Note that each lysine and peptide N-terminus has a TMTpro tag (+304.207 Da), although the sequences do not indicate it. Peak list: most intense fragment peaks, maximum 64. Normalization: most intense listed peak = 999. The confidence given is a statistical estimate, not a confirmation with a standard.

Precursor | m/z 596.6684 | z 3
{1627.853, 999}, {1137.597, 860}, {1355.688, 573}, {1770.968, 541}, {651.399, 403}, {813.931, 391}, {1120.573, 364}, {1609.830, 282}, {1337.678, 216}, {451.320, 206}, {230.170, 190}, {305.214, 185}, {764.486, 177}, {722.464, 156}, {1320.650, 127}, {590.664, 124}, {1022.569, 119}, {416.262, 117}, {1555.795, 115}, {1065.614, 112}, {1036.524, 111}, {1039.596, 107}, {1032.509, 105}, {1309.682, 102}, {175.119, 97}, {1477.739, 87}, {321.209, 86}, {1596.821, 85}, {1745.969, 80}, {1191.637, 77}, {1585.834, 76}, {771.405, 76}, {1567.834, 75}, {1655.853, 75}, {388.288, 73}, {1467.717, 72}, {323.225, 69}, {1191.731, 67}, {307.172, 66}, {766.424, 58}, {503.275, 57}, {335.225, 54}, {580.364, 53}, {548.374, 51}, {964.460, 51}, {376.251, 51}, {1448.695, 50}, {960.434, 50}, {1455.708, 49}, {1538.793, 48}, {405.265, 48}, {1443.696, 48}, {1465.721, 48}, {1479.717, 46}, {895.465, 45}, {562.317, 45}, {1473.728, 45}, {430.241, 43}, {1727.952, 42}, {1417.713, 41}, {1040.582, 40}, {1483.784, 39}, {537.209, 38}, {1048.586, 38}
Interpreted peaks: 451.320 [y1 +K] | 580.364 [y2 +E] | 651.399 [y3 +A] | 766.424 [y4 +D] | 895.465 [y5 +E] | 764.486 [b3 +FRR] | 1022.569 [b5 +EE] | 1137.597 [b6 +D] | 1337.678 [b8 +AE] | 503.275 [b5-NH3 2+] | 1120.573 [b6-NH3] | 1320.650 [b8-NH3] | 1309.682 [a8] | 590.664 [prec-H2O 3+] | 305.214 [intact tag]
Possible sequences:
1) FRREEDAEK, probability 99%
Modified residues: only the fixed ones | Monoisotopic mass: 1786.9823 Da | Matched intensity: 34% | Bond coverage: 6 of 8 | Source protein: Splicing factor U2AF 35 kDa subunit (U2af1, Q9D883) | Taxon: Mus musculus

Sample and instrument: Derived from Mus musculus. Sample conditions: strain: C57BL/6J; genotype: wild type; mixed in run: ages 6, 15, 24 and 30 months. Enzyme: trypsin. MS/MS acquired on Orbitrap Fusion Lumos.